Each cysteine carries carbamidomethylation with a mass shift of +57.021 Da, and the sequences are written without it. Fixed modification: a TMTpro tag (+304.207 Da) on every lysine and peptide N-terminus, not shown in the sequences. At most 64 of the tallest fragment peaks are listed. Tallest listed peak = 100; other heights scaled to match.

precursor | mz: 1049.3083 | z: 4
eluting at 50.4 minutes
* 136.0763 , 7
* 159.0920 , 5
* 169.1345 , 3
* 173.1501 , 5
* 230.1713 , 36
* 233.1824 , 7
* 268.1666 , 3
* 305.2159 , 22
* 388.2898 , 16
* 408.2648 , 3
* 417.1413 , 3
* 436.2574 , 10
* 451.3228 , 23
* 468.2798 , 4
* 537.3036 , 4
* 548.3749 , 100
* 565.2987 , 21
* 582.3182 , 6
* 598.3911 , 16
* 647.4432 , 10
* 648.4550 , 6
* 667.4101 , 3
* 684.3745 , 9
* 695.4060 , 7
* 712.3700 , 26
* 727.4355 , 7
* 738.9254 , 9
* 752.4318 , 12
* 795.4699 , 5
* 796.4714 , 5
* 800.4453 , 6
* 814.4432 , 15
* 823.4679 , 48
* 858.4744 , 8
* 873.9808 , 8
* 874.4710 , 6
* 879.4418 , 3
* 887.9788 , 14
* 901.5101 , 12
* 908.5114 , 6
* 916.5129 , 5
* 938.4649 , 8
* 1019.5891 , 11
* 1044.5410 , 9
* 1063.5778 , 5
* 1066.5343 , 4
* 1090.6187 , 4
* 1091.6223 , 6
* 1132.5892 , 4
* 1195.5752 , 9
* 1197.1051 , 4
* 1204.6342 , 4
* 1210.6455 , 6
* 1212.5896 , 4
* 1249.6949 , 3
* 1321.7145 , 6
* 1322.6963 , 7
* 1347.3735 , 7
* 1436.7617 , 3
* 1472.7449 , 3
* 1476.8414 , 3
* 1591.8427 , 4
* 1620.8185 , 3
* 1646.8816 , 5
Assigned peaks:
y1	451.3228
y2	598.3911
y3	727.4355
y4	858.4744
y6	1044.5410
y7	1476.8414
y7^2+	738.9254
y10^2+	901.5101
y16^2+	1210.6455
b1	436.2574
b2	565.2987
b3	712.3700
b5	938.4649
b6	1066.5343
b7	1195.5752
b8^2+	814.4432
b9^2+	887.9788
b14^2+	1132.5892
b15^2+	1197.1051
a1	408.2648
a2	537.3036
a3	684.3745
int(PEQEK)	916.5129
int(PEQEKF)	1063.5778
intact tag	305.2159
Putative peptide: MEFPEQEKFPSSFAEPLDKGEMEFK (prob. 0.99)
Modifications: only the fixed ones; Monoisotopic mass: 4193.1847 Da; Cleavages seen: 16 of 24; Protein match: Microtubule-associated protein 2 (Map2, P20357); Position in protein: 159-183; Species: Mus musculus; Measured neutral mass: 4193.204 Da; Residues the ladder does not order: P4-E5, P10-A14, P16-D18, G20-E21

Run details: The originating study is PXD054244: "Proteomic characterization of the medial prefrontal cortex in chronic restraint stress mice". The sample was prepared from Mus musculus. Medial prefrontal cortex lysed in SDS buffer with protease inhibitors, reduced with DTT, alkylated with iodoacetamide, acetone precipitated, digested, TMT labelled; LC-MS/MS on Orbitrap Fusion Lumos. The sample: material: medial prefrontal cortex. Proteins were cut into peptides with trypsin. Which instrument? Orbitrap Fusion Lumos.